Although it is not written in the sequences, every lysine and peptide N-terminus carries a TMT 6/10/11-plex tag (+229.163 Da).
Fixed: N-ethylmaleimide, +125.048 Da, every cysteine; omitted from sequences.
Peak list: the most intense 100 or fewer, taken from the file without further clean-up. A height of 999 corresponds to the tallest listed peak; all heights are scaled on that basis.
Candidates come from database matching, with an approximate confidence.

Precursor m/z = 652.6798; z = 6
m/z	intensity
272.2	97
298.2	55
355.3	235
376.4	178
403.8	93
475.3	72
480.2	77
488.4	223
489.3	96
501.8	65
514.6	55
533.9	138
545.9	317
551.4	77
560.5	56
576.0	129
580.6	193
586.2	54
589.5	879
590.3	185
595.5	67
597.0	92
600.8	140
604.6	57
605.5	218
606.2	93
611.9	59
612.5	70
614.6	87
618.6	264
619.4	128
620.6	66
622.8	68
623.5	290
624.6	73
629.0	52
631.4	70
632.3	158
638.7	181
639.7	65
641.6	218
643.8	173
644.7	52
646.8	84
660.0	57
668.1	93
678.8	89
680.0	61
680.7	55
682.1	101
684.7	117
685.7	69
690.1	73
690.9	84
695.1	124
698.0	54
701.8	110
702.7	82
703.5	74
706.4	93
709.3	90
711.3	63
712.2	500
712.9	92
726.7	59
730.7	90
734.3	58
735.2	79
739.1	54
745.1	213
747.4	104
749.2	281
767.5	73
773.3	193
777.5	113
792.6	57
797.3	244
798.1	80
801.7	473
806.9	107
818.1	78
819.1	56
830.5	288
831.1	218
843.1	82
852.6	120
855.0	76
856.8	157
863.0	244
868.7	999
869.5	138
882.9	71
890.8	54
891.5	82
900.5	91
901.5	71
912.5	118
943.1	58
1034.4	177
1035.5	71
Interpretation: LHDNPLTDENKEHEADTANMSDKELK
Confidence: 0.99
Elemental formula: C155[13C]16H276N40[15N]4O57S
Calculated monoisotopic mass: 3910.0190 Da
Precursor mass error: +4.1 ppm
Cleavages seen: 8 of 25
Protein match: N-alpha-acetyltransferase 15, NatA auxiliary subunit (Naa15, Q80UM3)
Observed mass: 3910.035 Da
Order taken from the database: L1-H2, L6-A18, N19-M20, D22-L25
Fragment matches: y1 376.4 | y5(2+) 545.9 | y6(2+) 589.5 | y8(2+) 712.2 | b2 480.2 | b3 595.5 | b4 709.3 | b4(2+) 355.3 | b5(2+) 403.8 | b11(2+) or b19(3+) 868.7

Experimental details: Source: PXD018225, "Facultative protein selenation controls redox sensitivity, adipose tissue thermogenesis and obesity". In terms of species, the sample is from Mus musculus. Proteolytic enzyme: trypsin. Spectra were recorded on LTQ Orbitrap Velos using CID fragmentation. Fragment tolerance: 0.5 m/z.